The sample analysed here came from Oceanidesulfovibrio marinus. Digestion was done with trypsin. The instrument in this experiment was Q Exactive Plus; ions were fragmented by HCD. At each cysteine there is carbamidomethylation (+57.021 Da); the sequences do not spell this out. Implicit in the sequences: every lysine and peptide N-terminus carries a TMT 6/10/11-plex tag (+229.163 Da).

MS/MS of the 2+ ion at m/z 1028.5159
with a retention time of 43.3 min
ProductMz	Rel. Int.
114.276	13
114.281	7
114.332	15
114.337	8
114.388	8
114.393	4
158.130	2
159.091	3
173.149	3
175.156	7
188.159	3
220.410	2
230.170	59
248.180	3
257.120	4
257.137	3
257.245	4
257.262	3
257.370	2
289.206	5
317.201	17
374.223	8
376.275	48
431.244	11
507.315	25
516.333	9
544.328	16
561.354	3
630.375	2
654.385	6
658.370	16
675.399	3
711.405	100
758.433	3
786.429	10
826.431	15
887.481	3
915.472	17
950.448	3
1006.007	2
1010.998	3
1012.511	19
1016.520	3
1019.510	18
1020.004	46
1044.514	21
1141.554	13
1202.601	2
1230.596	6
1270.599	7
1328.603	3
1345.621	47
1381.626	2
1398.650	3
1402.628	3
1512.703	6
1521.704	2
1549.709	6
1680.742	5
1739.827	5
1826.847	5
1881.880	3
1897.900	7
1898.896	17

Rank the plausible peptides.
{"SGGLNQEEWDGFMK": "firm, 99%"}

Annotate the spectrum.
Imm-W 159.091, tag ion 230.170, a1 289.206, b1 317.201, b2 374.223, y1 376.275, b3 431.244, y2 507.315, a4 516.333, b4 544.328, a5 630.375, y3 654.385, b5 658.370, y4 711.405, a6 758.433, b6 786.429, y5 826.431, a7 887.481, b7 915.472, y6 1012.511, a8 1016.520, p-H2O^2 1019.510, p-NH3^2 1020.004, b8 1044.514, y7 1141.554, a9 1202.601, b9 1230.596, y8 1270.599, b10-NH3 1328.603, b10 1345.621, y9-NH3 1381.626, y9 1398.650, y10 1512.703, b12 1549.709, b13 1680.742, y13 1739.827

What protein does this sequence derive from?
Calcium-binding protein (DQK91_13615, A0A6P1ZFR4), residues 74 to 87.